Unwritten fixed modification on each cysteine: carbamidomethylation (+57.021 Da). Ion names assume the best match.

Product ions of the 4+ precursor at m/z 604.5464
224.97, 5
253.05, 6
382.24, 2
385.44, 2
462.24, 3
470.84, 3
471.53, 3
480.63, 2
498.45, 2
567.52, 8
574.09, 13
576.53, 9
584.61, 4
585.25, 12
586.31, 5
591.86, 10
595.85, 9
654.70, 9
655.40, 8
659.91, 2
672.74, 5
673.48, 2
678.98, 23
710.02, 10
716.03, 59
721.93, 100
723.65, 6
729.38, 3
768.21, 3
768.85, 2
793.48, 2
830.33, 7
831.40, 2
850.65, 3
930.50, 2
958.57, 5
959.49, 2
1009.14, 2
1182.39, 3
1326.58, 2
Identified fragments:
- 498.45: y4
- 585.25: y5
- 716.03: y6
- 830.33: y7
- 958.57: y8
- 574.09: y10 2+
- 659.91: y17 3+
- 678.98: y18 3+
- 721.93: y19 3+
- 253.05: b2
- 382.24: b3
- 1182.39: b10
- 591.86: b10 2+
- 1326.58: b12
- 654.70: b12-H2O 2+
- 224.97: a2
- 586.31: y5 isotope
- 831.40: y7 isotope
- 959.49: y8 isotope
Leading candidate: [Delta:H(2)C(2)]-LLEGEESRLESGMQNMSIHTK
Est. probability: 0.85
Modified residues: an acetaldehyde adduct on the N-terminus; Calculated monoisotopic mass: 2414.1570 Da; Mass error: -0.2 ppm; Share of listed intensity explained: 75%; Cleavages seen: 11 of 20; Taxon: Homo sapiens

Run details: Sample: Homo sapiens. Recorded for this sample: strain: MCF-7; material: cells; extract: immunoprecipitate, in-gel trypsin digest. The digesting enzyme was trypsin. Fragment tolerance: 0.5 m/z.